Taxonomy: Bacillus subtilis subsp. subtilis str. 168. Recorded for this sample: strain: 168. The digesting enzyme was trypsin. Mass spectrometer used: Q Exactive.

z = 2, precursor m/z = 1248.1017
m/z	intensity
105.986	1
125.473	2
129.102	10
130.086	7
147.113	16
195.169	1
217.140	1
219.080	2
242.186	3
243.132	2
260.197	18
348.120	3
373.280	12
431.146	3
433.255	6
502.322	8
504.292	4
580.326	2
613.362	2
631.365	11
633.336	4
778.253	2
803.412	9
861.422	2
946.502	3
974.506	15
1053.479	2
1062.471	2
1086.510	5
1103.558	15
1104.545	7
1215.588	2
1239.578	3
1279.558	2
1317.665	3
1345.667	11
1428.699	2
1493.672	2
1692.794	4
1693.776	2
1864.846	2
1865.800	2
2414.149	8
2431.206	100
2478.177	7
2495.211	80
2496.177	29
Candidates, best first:
  RYLAENNIEIEM(ox)AEGDEELLK (prob. 99%)
PTMs: oxidation on M12 | Precursor mass error: -0.4 ppm | Explained intensity: 58% | Bond coverage: 14 of 20 | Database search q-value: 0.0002 | Protein match: Aryl-phospho-beta-D-glucosidase BglH (bglH, P40740) | Organism: Bacillus subtilis | Order not shown by the fragments: R1-L3, M12-E14, G15-D16
Matched peaks: y1-H2O 129.102, y1-NH3 130.086, y1 147.113, y2-H2O 242.186, y2 260.197, int. EM(ox)A 348.120, y3 373.280, b3 433.255, y4 502.322, b4 504.292, y5-H2O 613.362, y5 631.365, b5 633.336, y7 803.412, b7 861.422, b8 974.506, b9-NH3 1086.510, b9 1103.558, prec-NH3^2 1239.578, y11 1279.558, b11 1345.667, b14 1692.794, b16 1864.846, prec 2495.211